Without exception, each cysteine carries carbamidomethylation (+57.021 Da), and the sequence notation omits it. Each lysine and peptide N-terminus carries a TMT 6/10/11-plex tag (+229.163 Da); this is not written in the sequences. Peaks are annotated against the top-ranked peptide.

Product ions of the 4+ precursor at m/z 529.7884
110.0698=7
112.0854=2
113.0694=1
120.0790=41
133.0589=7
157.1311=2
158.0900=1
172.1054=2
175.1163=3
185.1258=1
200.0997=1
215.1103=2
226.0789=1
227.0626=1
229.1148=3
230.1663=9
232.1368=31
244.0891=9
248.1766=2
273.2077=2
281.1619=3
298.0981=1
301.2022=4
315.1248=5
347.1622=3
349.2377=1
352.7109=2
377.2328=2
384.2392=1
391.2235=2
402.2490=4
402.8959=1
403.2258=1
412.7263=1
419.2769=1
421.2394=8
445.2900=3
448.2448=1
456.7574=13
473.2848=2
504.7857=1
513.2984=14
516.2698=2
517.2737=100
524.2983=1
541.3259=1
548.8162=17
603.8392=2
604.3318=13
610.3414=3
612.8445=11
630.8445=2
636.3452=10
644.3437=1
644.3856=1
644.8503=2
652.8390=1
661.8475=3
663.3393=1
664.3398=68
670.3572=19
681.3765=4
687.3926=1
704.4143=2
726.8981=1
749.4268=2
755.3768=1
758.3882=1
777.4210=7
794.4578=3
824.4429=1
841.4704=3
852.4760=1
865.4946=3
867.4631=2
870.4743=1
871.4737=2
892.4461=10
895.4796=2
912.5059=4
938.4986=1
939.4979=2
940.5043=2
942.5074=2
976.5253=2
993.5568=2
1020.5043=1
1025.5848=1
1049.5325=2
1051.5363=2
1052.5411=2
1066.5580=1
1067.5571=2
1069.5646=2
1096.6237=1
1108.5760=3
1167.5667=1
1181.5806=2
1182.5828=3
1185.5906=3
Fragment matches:
517.2737  b3
664.3398  b4
120.0790  imm F
232.1368  y2
670.3572  y10²⁺
548.8162  y8²⁺
513.2984  y7²⁺
456.7574  y6²⁺
604.3318  y9-NH3²⁺
612.8445  y9²⁺
636.3452  a4
892.4461  b6
230.1663  whole tag
244.0891  int(DQ)
421.2394  y5²⁺
777.4210  b5
110.0698  imm H
315.1248  int(DQA)
681.3765  int(AHKN[Deamidated])
301.2022  b1
912.5059  y6
402.2490  b2
175.1163  y1
841.4704  y5
281.1619  y5³⁺
229.1148  int(ID)
610.3414  int(HKN[Deamidated])
661.8475  y10-NH3²⁺
347.1622  y3
445.2900  int(KN[Deamidated]-CO)
749.4268  a5
157.1311  int(AL-CO)
895.4796  y6-NH3
112.0854  imm R-NH3
704.4143  y4
473.2848  int(KN[Deamidated])
352.7109  y4²⁺
215.1103  y2-NH3
172.1054  int(QA-CO)
273.2077  a1
726.8981  y11²⁺
1020.5043  b7
1025.5848  y7
412.7263  y5-NH3²⁺
824.4429  y5-NH3
384.2392  b2-H2O
687.3926  y4-NH3
1096.6237  y8
448.2448  y6-NH3²⁺
200.0997  int(QA)
504.7857  y7-NH3²⁺
158.0900  y1-NH3
185.1258  int(AL)
Leading candidate: ATDFIDQALAHKN[Deamidated]GR - 99%
Modified residues: deamidation on N13 | Calculated monoisotopic mass: 2115.1478 Da | Intensity explained: 85% | Backbone bonds with an ion: 14 of 14 | Protein: Dual specificity protein phosphatase 3 (Dusp3, Q9D7X3) | Protein's organism: Mus musculus | Order not shown by the fragments: none

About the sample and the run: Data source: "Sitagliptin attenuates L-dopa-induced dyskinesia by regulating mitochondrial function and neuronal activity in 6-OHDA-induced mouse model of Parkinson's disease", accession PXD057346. The sample analysed here came from Mus musculus. The sample: run type: fraction series; material: striatum; mixed conditions: vehicle + L-dopa and sitagliptin + L-dopa; fraction: fraction 09. The peptides come from proteins digested with trypsin. For these measurements the instrument was Orbitrap Exploris 240 and fragmentation was done by HCD.